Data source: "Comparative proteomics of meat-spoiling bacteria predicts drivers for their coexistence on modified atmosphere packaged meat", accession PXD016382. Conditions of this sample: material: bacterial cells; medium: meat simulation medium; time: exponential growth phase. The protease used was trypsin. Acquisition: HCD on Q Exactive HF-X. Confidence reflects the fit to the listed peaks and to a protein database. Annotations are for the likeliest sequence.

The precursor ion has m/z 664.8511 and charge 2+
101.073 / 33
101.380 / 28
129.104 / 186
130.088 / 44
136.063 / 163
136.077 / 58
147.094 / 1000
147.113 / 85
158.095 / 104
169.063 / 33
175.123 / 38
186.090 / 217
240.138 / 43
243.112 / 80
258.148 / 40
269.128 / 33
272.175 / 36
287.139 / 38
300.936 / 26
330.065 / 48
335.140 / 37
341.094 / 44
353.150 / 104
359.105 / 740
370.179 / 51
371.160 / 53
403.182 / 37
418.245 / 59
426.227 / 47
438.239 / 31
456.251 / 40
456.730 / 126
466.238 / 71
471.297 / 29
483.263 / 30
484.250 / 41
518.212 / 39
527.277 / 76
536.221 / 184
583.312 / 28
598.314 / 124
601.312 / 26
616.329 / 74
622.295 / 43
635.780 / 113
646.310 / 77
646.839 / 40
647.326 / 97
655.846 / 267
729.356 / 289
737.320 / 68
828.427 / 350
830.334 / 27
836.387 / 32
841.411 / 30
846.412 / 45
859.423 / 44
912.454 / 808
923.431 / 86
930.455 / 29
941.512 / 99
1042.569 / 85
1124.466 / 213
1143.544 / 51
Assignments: {"175.123": "y(1)", "426.227": "y(3)", "527.277": "y(4)", "598.314": "y(5)", "729.356": "y(6)", "828.427": "y(7)", "941.512": "y(8)", "1042.569": "y(9)", "186.090": "b(2)", "287.139": "b(3)", "169.063": "b(2)-17", "269.128": "b(3)-18", "370.179": "b(4)-18", "371.160": "b(4)-17", "483.263": "b(5)-18", "484.250": "b(5)-17", "583.312": "b(6)-17", "101.073": "a(1)", "158.095": "a(2)", "655.846": "p-18^2"}
Peptide call: QGTTIVMATHNR (0.99)
Modifications: none
Formula: C54H93N19O18S
Error: +15.8 ppm
Intensity explained: 28%
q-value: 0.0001
Protein match: Cell division ATP-binding protein FtsE (ftsE, A0A1D2LB10)
Position in protein: 186-197
Species: Brochothrix thermosphacta
Order not fixed by the main ion series: Q1-G2, H10-N11
Looks chimeric with: NAGYSVDGAM[Oxidation]AEK/2 at m/z 664.80, with y(1) 147.113, b(3) 243.112, y(6) 622.295, y(7) 737.320, y(9) 923.431